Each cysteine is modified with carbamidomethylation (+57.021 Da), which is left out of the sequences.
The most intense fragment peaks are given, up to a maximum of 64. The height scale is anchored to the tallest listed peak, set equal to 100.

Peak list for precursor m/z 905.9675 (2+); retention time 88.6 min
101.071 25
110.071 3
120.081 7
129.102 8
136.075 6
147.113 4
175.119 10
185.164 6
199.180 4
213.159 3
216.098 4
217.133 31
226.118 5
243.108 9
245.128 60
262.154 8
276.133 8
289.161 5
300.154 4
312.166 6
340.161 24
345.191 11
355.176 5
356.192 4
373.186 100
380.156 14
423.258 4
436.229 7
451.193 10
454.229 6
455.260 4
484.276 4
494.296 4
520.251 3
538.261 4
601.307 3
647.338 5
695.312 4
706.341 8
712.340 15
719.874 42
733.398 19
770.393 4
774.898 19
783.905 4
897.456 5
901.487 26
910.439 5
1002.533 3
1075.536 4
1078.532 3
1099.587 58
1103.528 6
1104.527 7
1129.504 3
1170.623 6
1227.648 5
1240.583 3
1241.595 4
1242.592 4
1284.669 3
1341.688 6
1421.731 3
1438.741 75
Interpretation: PFQPGGGAPTPAPSIFNR, confident, 99%
Modifications: none; Formula: C83H123N23O23; Calculated monoisotopic mass: 1809.9162 Da; Mass error: +2.3 ppm; Explained intensity: 78%; Backbone bonds with an ion: 13 of 17; Species: Homo sapiens; Residues the ladder does not order: P1-F2, P11-A12, P13-I15
What each peak is: 101.071 Imm-Q | 120.081 Imm-F | 175.119 y1+ | 217.133 a2+ | 226.118 QP internal | 243.108 GGGA internal | 245.128 b2+ | 276.133 FQ internal | 289.161 y2+ | 340.161 QPGG internal | 345.191 a3+ | 355.176 b3-H2O+ | 373.186 b3+ | 436.229 y3+ | 695.312 b8-NH3+ | 712.340 b8+ | 719.874 y15++ | 733.398 y6+ | 774.898 y16-H2O++ | 783.905 y16++ | 897.456 precursor-NH3++ | 901.487 y8+ | 910.439 b10+ | 1002.533 y9+ | 1078.532 b12+ | 1099.587 y10+ | 1170.623 y11+ | 1227.648 y12+ | 1284.669 y13+ | 1341.688 y14+ | 1438.741 y15+

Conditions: Source species: Homo sapiens. Experimental condition: method: strong cation exchange fractionation; extract: strong cation exchange peptide fraction; fraction: SCX fraction X. Digest: trypsin. Frag. method: HCD.